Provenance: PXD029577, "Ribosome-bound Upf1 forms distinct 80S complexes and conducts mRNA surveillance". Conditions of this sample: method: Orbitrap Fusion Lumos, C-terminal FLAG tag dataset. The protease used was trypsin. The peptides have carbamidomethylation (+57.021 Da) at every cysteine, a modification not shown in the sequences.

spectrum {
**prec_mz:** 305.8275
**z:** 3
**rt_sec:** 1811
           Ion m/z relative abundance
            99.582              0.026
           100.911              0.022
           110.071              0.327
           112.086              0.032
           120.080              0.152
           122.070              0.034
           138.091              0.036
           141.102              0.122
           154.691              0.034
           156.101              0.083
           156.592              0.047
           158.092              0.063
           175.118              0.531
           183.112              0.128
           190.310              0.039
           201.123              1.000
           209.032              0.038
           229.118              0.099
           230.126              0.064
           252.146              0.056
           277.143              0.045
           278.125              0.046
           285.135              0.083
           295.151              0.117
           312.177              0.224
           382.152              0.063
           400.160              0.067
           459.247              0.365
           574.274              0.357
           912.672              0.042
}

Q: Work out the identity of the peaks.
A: immonium H at 110.071, immonium R-NH3 at 112.086, immonium F at 120.080, y2^2 at 156.592, y1-NH3 at 158.092, y1 at 175.118, a2 at 201.123, b2 at 229.118, y3^2 at 230.126, FH internal at 285.135, y2-NH3 at 295.151, y2 at 312.177, DFH internal at 400.160, y3 at 459.247, y4 at 574.274

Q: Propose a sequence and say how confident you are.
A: IDLDFHR [99%]